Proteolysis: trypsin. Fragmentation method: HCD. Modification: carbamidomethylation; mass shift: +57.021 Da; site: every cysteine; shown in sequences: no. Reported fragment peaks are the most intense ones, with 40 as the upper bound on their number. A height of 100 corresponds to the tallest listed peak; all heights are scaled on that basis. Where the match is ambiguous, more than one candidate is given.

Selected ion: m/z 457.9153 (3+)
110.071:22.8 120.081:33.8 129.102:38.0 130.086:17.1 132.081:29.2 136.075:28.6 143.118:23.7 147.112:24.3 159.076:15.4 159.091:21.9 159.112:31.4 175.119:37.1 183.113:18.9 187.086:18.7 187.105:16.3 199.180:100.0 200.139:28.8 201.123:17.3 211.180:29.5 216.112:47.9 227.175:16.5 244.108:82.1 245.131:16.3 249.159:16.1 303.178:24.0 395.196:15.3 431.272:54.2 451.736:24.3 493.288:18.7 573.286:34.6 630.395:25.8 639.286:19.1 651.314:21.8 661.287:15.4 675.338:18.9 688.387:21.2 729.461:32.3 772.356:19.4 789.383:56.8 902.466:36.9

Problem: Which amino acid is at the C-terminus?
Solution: Lysine, written K.

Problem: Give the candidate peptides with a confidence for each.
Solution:
#1 LIGWLNEDQRK, very high

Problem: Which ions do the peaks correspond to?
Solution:
| m/z | ion |
|---|---|
| 147.112 | y1 +K |
| 431.272 | y3 +QR |
| 675.338 | y5 +ED |
| 789.383 | y6 +N |
| 395.196 | y6²⁺ |
| 902.466 | y7 +L |
| 451.736 | y7²⁺ |
| 573.286 | y9²⁺ +GW |
| 227.175 | b2 +LI |
| 129.102 | y1-H2O |
| 130.086 | y1-NH3 |
| 772.356 | y6-NH3 |
| 199.180 | a2 |
| 159.091 | imm(W) |

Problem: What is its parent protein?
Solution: E3 ubiquitin-protein ligase listerin (LTN1, O94822), residues 666 to 676.

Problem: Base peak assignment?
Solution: The signal at m/z 199.180 corresponds to a2, namely the first 2 residues (LI), charge 1+, minus CO.

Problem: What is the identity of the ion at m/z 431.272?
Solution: Identity of m/z 431.272: y3 - the last 3 residues (QRK), charge 1+.

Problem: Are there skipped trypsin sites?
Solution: Uncut after R10; total 1.